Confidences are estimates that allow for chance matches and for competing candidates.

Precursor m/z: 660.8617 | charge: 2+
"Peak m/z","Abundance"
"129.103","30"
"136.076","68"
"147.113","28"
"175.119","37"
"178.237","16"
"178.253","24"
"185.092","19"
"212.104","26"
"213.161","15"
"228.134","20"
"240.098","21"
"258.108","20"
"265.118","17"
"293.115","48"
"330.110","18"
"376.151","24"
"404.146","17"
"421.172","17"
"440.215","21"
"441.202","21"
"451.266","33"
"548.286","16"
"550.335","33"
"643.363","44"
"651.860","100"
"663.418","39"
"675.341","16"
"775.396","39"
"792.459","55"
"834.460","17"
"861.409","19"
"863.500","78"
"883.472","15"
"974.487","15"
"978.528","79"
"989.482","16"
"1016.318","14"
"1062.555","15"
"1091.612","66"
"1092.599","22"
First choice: QTLDAEIVIYR
Match probability: 0.99
Next best: none in contention
PTMs: none | Molecular formula: C59H97N15O19 | Calculated mass: 1319.7085 Da | Share of listed intensity explained: 54% | Backbone bonds with an ion: 8 of 10 | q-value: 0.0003 | Protein's organism: Caenorhabditis elegans | Neutral mass: 1319.709 Da | Order taken from the database: Q1-T2, I9-Y10
Labelled peaks: 136.08 imm(Y), 175.12 y(1), 212.10 b(2)-H2O, 213.16 IV internal, 440.22 b(4)-H2O, 441.20 b(4)-NH3, 451.27 y(3), 550.34 y(4), 651.86 prec-H2O++, 663.42 y(5), 792.46 y(6), 863.50 y(7), 978.53 y(8), 1091.61 y(9)

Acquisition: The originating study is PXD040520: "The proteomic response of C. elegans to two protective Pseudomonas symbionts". Sample species: Caenorhabditis elegans. Experimental condition: material: whole body; genotype: wild type; treatment: Escherichia coli OP50 (control); time: 12 h post L4 (young adult); medium: peptone-free medium plates. Protein digestion was performed with trypsin. Instrument = Orbitrap Fusion Lumos; fragmentation = HCD.